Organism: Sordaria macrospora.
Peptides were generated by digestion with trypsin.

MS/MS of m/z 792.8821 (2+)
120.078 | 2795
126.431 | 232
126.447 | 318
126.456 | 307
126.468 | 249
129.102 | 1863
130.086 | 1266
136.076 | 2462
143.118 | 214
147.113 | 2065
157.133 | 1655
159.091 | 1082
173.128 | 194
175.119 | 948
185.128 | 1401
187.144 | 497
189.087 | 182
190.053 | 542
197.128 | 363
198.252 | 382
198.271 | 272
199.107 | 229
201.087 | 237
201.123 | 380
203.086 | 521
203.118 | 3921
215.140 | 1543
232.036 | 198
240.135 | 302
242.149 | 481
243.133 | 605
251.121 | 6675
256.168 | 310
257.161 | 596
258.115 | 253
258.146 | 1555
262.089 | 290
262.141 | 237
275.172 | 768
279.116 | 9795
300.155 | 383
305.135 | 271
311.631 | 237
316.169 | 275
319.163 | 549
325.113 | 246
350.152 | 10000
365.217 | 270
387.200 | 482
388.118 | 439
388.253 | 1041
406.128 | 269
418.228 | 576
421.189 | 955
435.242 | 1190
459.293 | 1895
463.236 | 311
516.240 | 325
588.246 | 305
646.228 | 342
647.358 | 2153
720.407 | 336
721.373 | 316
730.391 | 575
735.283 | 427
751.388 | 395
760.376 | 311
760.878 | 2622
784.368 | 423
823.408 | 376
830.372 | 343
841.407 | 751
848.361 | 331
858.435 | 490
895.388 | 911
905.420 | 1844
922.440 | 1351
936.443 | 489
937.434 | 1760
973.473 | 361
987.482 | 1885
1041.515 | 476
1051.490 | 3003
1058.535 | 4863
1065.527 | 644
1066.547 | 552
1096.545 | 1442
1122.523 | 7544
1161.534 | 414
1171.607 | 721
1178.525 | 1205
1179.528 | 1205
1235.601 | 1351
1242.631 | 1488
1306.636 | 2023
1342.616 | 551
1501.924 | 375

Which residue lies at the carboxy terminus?
K = lysine.

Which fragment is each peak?
b_3	350.15
b_2	279.12
y_10	1122.52
a_2	251.12
y_10-CH4SO	1058.54
y_9	1051.49
immonium F	120.08
p-CH4SO++	760.88
y_6	647.36
y_1	147.11
y_12	1306.64
y_4	459.29
y_1-H2O	129.10
y_8-NH3	905.42
int AI-CO	157.13
y_2-NH3	258.15
int AI	185.13
y_8	922.44
y_11	1235.60
y_1-NH3	130.09
a_4	435.24
y_3	388.25
y_2	275.17
y_11-CH4SO	1171.61
y_2-H2O	257.16
y_7-CH4SO	730.39
int MA	203.09
int LQ	242.15
p-NH3++	784.37
b_4	463.24
int MAI	316.17
int AE	201.09

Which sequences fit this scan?
FMAIAEQM[Oxidation]GMALQK
Match confidence: 0.98

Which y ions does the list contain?
y1, y2, y3, y4, y6, y8, y9, y10, y11 and y12.